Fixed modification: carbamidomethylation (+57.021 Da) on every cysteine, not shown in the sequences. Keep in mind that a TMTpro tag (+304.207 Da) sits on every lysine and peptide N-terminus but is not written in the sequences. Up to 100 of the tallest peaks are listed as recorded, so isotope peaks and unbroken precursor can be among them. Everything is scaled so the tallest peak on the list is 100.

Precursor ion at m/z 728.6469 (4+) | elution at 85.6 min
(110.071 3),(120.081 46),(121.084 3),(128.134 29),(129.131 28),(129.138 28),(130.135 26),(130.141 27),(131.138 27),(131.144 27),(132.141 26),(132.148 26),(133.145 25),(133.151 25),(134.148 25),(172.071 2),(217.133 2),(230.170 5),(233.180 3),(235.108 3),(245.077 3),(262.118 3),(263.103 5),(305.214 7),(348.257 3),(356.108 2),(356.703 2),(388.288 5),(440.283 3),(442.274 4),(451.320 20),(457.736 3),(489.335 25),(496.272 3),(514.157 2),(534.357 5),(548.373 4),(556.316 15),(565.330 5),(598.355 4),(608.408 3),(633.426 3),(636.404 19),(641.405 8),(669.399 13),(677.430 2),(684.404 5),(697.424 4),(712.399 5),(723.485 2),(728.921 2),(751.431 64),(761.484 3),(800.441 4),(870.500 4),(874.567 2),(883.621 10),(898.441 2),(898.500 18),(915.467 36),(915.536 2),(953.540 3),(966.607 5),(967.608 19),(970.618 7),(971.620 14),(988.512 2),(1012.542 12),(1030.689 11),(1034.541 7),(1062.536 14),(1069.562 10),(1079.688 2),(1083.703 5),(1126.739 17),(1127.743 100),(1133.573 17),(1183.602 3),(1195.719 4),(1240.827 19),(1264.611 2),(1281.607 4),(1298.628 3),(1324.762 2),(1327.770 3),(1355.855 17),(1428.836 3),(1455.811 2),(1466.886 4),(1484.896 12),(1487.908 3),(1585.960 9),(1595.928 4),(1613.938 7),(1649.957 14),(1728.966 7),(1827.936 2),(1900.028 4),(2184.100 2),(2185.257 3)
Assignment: ALFDFNGNDEEDLPFKK (99%)
Formula: C115[13C]21H206N24[15N]6O39 | Calculated mass: 2910.5585 Da | Precursor error: -0.0 ppm | Matched intensity: 70% | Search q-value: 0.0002 | Taxon: Rattus norvegicus | Precursor neutral mass: 2910.558 Da | Order not shown by the fragments: A1-L2
Marked peaks: 451.320 y1 | 883.621 y2 | 1030.689 y3 | 1127.743 y4 | 1240.827 y5 | 1355.855 y6 | 1484.896 y7 | 1613.938 y8 | 1728.966 y9 | 1900.028 y11 | 489.335 b2 | 636.404 b3 | 751.431 b4 | 898.500 b5 | 1012.542 b6 | 1069.562 b7 | 1183.602 b8 | 1298.628 b9 | 1466.886 y7-H2O | 1595.928 y8-H2O | 1281.607 b9-NH3 | 348.257 a1 | 608.408 a3 | 870.500 a5 | 172.071 int(NG) | 235.108 int(FD-CO) | 245.077 int(DE) | 262.118 int(FN) | 263.103 int(FD) | 677.430 int(PFK) | 120.081 F immonium | 305.214 intact tag | 128.134 reporter ion | 129.131 reporter ion | 129.138 reporter ion | 130.135 reporter ion | 130.141 reporter ion | 131.138 reporter ion | 131.144 reporter ion | 132.141 reporter ion | 132.148 reporter ion | 133.145 reporter ion | 133.151 reporter ion | 134.148 reporter ion | 121.084 F immonium isotope

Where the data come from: Organism(s): Rattus norvegicus. Sample conditions: material: hippocampus; time: aged (70 weeks old at start); tmt mix: ethanol gavage and water gavage rats; fraction: 6. Proteins were digested with trypsin. For these measurements the instrument was Q Exactive HF.